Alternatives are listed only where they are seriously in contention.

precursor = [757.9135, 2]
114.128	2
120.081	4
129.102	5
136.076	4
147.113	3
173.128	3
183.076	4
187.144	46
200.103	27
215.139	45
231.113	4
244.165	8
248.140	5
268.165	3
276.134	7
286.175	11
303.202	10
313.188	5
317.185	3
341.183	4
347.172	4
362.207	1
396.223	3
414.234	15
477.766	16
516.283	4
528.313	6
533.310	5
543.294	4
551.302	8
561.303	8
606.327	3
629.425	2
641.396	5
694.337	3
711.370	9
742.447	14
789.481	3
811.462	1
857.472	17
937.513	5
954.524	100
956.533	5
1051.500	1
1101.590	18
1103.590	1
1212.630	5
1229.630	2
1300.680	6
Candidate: TLAQFPN[Deamidated]TLLGNPK - near certain
Modifications: deamidation on N7
Theoretical neutral mass: 1513.8140 Da
Share of listed intensity explained: 86%
Bonds covered: 10 of 13
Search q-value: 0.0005
From protein: Potassium voltage-gated channel subfamily A member 1 (Kcna1, P16388)
Neutral mass: 1513.812 Da
Assigned peaks:
  120.081 immonium F
  129.102 y_1-H2O
  147.113 y_1
  187.144 a_2
  200.103 int. AQ
  215.139 b_2
  244.165 y_2
  248.140 int. QF-CO
  268.165 b_3-H2O
  276.134 int. QF
  286.175 b_3
  313.188 int. LAQ
  341.183 y_3-NH3
  347.172 int. AQF
  396.223 b_4-H2O
  414.234 b_4
  477.766 y_9++
  528.313 y_5
  533.310 a_5
  543.294 b_5-H2O
  551.302 y_10++
  561.303 b_5
  606.327 y_11-H2O++
  641.396 y_6
  742.447 y_7
  857.472 y_8
  954.524 y_9
  1101.590 y_10
  1212.630 y_11-NH3
  1300.680 y_12

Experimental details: The sample was obtained from Mus musculus. Sample conditions: material: brain. The proteins were cleaved with trypsin. Source instrument: Q Exactive.